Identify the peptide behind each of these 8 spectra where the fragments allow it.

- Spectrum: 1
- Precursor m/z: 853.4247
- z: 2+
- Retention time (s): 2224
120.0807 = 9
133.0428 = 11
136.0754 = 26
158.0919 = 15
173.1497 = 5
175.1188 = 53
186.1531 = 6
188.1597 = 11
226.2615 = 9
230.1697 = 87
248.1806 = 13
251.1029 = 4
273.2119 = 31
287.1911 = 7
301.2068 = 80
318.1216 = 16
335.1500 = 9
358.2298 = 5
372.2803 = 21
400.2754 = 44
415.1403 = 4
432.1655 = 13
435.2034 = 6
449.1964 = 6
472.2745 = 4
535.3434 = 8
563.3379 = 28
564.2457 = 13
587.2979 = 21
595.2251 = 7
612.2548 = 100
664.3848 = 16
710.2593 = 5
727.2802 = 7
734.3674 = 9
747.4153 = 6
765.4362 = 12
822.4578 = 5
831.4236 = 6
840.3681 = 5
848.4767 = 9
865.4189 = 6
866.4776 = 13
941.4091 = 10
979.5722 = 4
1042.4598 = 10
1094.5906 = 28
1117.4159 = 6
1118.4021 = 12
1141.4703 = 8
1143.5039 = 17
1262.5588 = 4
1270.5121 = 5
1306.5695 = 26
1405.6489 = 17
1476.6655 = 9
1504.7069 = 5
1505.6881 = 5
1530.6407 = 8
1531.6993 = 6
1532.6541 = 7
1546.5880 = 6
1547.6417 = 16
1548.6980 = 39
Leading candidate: [TMT6plex]-AVYTTTLDYNC[Carbamidomethyl]R
Reliability: almost certain, 99%
Chemical formula: C71[13C]4H117N18[15N]O24S
Cleavages seen: 11 of 11
From protein: Refilin-B (RFLNB, Q8N5W9)
Position in protein: 176-187
Species: Homo sapiens
Ions assigned:
Imm-C(cam) 133.0428
Imm-Y 136.0754
y1-NH3 158.0919
y1 175.1188
tag ion 230.1697
a1 273.2119
b1 301.2068
y2-NH3 318.1216
y2 335.1500
a2 372.2803
b2 400.2754
y3-NH3 432.1655
y3 449.1964
a3 535.3434
b3 563.3379
y4-NH3 595.2251
y4 612.2548
b4 664.3848
y5-NH3 710.2593
y5 727.2802
b5-H2O 747.4153
b5 765.4362
y6 840.3681
b6-H2O 848.4767
b6 866.4776
y7 941.4091
b7 979.5722
y8 1042.4598
b8 1094.5906
y9 1143.5039
y10 1306.5695
y11 1405.6489

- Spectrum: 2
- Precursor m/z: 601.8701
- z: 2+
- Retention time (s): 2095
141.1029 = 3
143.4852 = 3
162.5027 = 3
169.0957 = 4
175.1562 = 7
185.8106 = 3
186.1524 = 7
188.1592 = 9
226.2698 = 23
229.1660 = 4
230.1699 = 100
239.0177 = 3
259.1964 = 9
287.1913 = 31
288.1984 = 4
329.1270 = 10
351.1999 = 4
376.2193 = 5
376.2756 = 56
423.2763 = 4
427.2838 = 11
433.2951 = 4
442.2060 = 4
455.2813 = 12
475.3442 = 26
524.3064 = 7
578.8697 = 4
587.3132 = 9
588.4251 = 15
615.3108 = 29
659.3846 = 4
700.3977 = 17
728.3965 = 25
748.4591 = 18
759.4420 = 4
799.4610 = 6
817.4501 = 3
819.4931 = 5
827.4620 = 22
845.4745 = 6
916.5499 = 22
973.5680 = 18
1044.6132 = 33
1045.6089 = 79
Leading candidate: [TMT6plex]-GPAC[Carbamidomethyl]LVK[TMT6plex]
Reliability: almost certain, 99%
Chemical formula: C48[13C]8H97N11[15N]2O13S
Cleavages seen: 6 of 6
From protein: Mini-chromosome maintenance complex-binding protein (MCMBP, Q9BTE3)
Position in protein: 236-242
Species: Homo sapiens
Ions assigned:
PA-CO internal 141.1029
PA internal 169.0957
tag ion 230.1699
a1 259.1964
b1 287.1913
PAC[Carbamidomethyl] internal 329.1270
y1 376.2756
a3 427.2838
b3 455.2813
y2 475.3442
a4 587.3132
y3 588.4251
b4 615.3108
a5 700.3977
b5 728.3965
y4 748.4591
y5 819.4931
b6 827.4620
y6 916.5499

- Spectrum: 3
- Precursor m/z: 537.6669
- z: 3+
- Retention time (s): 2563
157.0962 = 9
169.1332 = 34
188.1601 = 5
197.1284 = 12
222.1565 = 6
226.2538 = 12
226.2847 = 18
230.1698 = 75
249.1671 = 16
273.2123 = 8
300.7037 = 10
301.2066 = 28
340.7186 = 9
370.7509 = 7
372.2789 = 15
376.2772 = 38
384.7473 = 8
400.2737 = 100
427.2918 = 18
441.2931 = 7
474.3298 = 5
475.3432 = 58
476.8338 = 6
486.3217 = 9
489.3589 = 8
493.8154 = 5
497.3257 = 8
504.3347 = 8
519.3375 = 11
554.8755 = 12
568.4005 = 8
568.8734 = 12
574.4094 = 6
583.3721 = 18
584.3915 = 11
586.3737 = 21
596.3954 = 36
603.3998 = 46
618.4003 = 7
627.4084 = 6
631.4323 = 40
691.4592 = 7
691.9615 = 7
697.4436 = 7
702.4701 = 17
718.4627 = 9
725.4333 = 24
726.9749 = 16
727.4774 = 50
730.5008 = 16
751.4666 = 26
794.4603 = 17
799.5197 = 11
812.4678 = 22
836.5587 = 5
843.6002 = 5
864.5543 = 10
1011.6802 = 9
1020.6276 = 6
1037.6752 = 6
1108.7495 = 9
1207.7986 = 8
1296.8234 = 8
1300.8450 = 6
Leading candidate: [TMT6plex]-AVPVESPVQK[TMT6plex]V
Reliability: almost certain, 99%
Chemical formula: C68[13C]8H129N15[15N]2O20
Cleavages seen: 9 of 10
From protein: Adenosine 3'-phospho 5'-phosphosulfate transporter 1 (SLC35B2, Q8TB61)
Position in protein: 422-432
Species: Homo sapiens
Ions assigned:
tag ion 230.1698
a1 273.2123
b1 301.2066
a2 372.2789
b2 400.2737
y2 475.3432
b3 497.3257
a4 568.4005
y3-NH3 586.3737
b4 596.3954
y3 603.3998
a5 697.4436
y4 702.4701
b5 725.4333
b6-H2O 794.4603
y5 799.5197
b6 812.4678

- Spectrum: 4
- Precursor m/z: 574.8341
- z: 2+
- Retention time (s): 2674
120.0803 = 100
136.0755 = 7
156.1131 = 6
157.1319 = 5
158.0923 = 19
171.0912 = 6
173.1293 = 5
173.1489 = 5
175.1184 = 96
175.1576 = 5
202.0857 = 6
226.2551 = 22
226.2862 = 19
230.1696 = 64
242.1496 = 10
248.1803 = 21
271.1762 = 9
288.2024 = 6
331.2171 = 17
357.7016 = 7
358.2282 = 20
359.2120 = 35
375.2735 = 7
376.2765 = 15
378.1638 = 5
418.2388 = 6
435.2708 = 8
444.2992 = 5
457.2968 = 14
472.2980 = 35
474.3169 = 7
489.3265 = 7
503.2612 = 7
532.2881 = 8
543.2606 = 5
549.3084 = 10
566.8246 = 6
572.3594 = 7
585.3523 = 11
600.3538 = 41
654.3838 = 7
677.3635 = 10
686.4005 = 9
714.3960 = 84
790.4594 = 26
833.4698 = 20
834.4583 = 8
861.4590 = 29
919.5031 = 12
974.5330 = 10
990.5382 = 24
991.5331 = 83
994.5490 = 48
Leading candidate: [TMT6plex]-ELQNFLR
Reliability: almost certain, 99%
Chemical formula: C49[13C]4H86N13[15N]O14
Cleavages seen: 6 of 6
Ions assigned:
Imm-F 120.0803
y1-NH3 158.0923
y1 175.1184
tag ion 230.1696
LQ internal 242.1496
y2-NH3 271.1762
y2 288.2024
a1 331.2171
b1 359.2120
y3-NH3 418.2388
y3 435.2708
a2 444.2992
b2 472.2980
LQNF internal 503.2612
y4-NH3 532.2881
y4 549.3084
a3 572.3594
b3 600.3538
y5 677.3635
a4 686.4005
b4 714.3960
y6 790.4594
a5 833.4698
b5 861.4590
b6 974.5330

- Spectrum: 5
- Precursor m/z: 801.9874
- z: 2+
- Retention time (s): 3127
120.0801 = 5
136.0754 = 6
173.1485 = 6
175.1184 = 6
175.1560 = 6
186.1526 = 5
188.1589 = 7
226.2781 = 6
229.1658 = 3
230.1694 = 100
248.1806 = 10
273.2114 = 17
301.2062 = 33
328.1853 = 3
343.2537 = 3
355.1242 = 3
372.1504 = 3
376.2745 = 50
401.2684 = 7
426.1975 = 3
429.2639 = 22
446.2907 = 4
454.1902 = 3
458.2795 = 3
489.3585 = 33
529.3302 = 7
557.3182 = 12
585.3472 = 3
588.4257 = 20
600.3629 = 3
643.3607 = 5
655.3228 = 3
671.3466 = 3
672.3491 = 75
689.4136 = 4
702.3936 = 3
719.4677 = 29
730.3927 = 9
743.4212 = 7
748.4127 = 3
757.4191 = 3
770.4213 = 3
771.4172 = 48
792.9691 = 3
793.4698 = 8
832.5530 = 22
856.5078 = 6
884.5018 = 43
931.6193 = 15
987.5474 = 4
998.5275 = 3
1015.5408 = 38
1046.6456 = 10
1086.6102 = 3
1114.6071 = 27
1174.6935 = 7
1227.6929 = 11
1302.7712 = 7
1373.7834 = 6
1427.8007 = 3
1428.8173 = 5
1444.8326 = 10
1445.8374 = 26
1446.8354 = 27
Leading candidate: [TMT6plex]-AQQDVIMVLK[TMT6plex]
Reliability: almost certain, 99%
Chemical formula: C66[13C]8H129N15[15N]2O19S
Cleavages seen: 9 of 9
From protein: Lipopolysaccharide-responsive and beige-like anchor protein (LRBA, P50851)
Position in protein: 2504-2513
Species: Homo sapiens
Ions assigned:
tag ion 230.1694
a1 273.2114
b1 301.2062
DVI internal 328.1853
QQD internal 372.1504
y1 376.2745
a2 401.2684
b2 429.2639
y2 489.3585
a3 529.3302
b3 557.3182
y3 588.4257
b4-NH3 655.3228
b4 672.3491
y4 719.4677
a5 743.4212
b5 771.4172
prec-NH3++ 793.4698
y5 832.5530
a6 856.5078
b6 884.5018
y6 931.6193
a7 987.5474
b7 1015.5408
y7 1046.6456
a8 1086.6102
b8 1114.6071
y8 1174.6935
b9 1227.6929
y9 1302.7712

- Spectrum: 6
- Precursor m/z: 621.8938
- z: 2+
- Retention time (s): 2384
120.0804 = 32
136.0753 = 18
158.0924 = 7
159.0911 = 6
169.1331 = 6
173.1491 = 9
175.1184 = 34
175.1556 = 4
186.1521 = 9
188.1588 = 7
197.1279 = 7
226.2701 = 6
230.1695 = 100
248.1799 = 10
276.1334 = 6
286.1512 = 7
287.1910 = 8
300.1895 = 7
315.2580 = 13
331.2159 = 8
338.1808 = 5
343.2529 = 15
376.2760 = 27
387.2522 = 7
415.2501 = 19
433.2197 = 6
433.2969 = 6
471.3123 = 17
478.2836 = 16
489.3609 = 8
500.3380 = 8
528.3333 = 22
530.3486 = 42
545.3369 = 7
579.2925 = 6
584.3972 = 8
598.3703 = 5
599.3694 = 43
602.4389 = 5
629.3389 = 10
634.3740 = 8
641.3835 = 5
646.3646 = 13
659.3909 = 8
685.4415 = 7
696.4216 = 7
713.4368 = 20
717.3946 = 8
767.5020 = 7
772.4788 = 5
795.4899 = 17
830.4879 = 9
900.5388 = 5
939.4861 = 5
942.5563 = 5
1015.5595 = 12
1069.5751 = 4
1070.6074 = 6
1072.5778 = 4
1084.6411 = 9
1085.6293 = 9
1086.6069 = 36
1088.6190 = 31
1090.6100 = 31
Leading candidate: [TMT6plex]-LQLEPGK[TMT6plex]
Reliability: about even, 45%
Competing matches: [TMT6plex]-LQELPGK[TMT6plex] - less likely, 30%
Two adjacent residues could be the other way round.
Ions assigned (first sequence):
tag ion 230.1695
a1 315.2580
b1 343.2529
y1 376.2760
y2 433.2969
b2 471.3123
y3 530.3486
b3 584.3972
y4-H2O 641.3835
y4 659.3909
a4 685.4415
b4 713.4368
y5 772.4788
y6 900.5388

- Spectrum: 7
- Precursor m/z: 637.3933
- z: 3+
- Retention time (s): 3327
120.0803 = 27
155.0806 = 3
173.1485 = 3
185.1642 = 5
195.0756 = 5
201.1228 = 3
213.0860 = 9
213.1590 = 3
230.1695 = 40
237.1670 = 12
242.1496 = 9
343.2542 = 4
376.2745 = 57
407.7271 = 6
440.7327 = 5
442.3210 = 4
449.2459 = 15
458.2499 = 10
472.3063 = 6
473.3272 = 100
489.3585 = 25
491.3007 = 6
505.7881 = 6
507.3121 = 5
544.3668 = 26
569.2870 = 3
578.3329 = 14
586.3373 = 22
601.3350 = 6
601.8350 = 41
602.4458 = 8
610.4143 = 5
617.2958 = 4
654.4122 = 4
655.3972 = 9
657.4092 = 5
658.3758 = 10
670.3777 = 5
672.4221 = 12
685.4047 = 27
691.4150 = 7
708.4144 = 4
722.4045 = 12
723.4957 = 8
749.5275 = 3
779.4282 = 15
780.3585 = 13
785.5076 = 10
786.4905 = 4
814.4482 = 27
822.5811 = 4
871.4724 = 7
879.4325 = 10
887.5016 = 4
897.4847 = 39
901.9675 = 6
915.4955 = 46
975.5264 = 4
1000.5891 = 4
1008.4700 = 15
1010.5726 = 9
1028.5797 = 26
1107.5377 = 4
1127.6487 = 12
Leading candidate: [TMT6plex]-VLPALVIPAHYMK[TMT6plex]
Reliability: highly likely, 90%
Chemical formula: C86[13C]8H154N18[15N]2O19S
Cleavages seen: 7 of 12
From protein: Protein FAM171A1 (FAM171A1, Q5VUB5)
Position in protein: 577-589
Species: Homo sapiens
Ions assigned:
tag ion 230.1695
y1 376.2745
b2 442.3210
y2 507.3121
b4 610.4143
y3 670.3777
b5 723.4957
y6 975.5264

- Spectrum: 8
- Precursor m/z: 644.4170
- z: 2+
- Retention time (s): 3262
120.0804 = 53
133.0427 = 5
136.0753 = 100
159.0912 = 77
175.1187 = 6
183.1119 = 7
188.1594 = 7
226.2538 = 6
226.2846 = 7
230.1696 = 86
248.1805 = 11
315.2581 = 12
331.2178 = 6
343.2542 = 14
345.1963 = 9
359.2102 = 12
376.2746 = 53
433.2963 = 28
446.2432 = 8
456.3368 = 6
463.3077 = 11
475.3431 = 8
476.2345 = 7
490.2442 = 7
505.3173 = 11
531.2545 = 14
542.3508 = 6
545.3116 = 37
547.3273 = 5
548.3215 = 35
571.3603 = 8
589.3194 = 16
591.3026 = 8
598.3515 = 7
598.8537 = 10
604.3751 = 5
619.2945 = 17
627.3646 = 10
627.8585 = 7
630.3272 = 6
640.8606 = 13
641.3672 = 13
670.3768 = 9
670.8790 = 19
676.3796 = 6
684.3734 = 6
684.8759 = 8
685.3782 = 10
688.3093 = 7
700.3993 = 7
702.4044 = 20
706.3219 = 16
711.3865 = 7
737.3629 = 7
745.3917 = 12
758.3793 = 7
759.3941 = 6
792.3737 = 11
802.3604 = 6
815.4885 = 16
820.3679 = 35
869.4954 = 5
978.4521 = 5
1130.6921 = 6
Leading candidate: [TMT6plex]-ILDELVK[TMT6plex]
Reliability: highly likely, 90%
Chemical formula: C54[13C]8H108N10[15N]2O16
Cleavages seen: 6 of 6
From protein: E3 ubiquitin-protein ligase RAD18 (RAD18, Q9NS91)
Position in protein: 77-83
Species: Homo sapiens
Ions assigned:
tag ion 230.1696
a1 315.2581
b1 343.2542
y1 376.2746
b2 456.3368
y2 475.3431
b3 571.3603
b4 700.3993

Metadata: This sample is of Homo sapiens origin. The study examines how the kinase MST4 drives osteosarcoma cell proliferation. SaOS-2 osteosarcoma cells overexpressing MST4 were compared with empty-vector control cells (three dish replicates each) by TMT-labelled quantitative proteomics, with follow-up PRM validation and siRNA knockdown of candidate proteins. Sample details: strain: SaOS-2; material: osteosarcoma cells; tmt mix: MST4 overexpression and empty vector control, three replicates each. Protease: trypsin. Peptides were fragmented with HCD and the spectra were recorded on Orbitrap Fusion.